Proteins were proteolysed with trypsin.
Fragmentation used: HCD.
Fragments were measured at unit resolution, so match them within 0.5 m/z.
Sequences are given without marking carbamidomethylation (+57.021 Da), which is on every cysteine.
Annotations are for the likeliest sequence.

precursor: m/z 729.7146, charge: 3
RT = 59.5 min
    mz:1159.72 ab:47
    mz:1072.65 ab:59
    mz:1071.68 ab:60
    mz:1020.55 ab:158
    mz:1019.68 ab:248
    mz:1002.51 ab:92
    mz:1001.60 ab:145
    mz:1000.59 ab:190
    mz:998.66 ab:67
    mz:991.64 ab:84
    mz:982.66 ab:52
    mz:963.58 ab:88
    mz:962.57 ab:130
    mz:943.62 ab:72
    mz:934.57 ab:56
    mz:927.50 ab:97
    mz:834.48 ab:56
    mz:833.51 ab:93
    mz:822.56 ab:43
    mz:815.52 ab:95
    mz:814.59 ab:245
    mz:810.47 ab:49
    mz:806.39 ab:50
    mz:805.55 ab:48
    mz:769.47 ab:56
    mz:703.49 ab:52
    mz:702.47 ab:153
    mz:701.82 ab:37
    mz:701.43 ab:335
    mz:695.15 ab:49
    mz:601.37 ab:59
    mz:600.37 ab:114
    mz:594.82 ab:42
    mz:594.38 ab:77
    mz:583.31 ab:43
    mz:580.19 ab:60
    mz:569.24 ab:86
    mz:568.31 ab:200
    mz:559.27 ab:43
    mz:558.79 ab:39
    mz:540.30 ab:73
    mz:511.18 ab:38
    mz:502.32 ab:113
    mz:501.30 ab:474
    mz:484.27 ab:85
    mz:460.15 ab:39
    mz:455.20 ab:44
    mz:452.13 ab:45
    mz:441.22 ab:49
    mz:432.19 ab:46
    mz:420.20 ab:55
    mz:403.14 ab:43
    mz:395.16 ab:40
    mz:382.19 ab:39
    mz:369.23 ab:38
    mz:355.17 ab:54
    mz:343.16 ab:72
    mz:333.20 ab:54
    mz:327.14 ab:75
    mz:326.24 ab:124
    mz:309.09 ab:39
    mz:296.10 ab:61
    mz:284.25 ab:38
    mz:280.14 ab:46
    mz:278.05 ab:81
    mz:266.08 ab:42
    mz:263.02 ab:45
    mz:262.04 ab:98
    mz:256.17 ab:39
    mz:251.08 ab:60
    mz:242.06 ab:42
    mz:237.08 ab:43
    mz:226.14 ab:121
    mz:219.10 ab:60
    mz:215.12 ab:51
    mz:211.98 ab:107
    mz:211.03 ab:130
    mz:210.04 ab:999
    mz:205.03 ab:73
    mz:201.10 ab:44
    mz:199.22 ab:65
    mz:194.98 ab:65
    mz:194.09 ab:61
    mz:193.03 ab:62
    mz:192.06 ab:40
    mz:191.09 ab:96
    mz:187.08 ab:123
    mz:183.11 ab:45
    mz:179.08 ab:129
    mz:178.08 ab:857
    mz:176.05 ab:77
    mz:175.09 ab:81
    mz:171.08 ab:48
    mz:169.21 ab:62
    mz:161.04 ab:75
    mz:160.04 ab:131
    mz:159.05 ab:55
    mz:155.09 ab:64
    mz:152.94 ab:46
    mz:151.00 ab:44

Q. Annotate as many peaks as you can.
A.
501.30: y5+
701.43: y7+
1019.68: b9+
814.59: y8+
568.31: b4+
1000.59: y10+
1020.55: b9+ iso1
1001.60: y10+ iso1
962.57: b8+
326.24: b2-NH3+
600.37: y6+
502.32: y5+ iso1
833.51: b7+
963.58: b8+ iso1
569.24: b4+ iso1
484.27: y5-NH3+
175.09: y1+
594.38: b11++
943.62: y9+
343.16: b2+
1071.68: y11+
601.37: y6+ iso1
834.48: b7+ iso1
810.47: y17++
558.79: b10++

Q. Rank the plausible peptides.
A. WRPQPPAEGPAGELTVPGTAR
ID confidence: 0.99

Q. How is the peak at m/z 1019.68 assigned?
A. The peak at m/z 1019.68 is b9+: the first 9 residues (WRPQPPAEG), charge 1+.

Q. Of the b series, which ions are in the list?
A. b2, b4, b7, b8, b9, b10 and b11.

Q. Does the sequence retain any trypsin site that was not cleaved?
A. Zero missed sites.